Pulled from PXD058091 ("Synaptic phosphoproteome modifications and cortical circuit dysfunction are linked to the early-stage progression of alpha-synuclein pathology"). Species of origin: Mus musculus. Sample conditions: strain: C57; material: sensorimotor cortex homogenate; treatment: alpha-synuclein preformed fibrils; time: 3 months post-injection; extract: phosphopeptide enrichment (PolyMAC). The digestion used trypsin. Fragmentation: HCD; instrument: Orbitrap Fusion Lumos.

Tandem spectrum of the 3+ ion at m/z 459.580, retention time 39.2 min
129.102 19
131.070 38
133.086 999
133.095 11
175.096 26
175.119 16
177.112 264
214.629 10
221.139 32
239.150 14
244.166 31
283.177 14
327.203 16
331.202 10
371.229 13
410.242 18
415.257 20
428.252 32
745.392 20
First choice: KPTTPKKGGGT[Phospho]PK [85%] or KPTT[Phospho]PKKGGGTPK [5%]
Too few site-determining ions to place the modification firmly.
Calculated mass: 1375.7225 Da; Explained intensity: 8%; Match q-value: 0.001; From protein: Calmodulin-regulated spectrin-associated protein 3 (Camsap3, Q80VC9); Protein positions: 1240-1252; Species: Mus musculus; Order taken from the database: K1-T3, P5-T11, P12-K13
Peak annotations under the best match: 428.252 (b4+), 244.166 (y2+), 129.102 (y1-H2O+), 410.242 (b4-H2O+), 327.203 (b3+), 214.629 (b4++)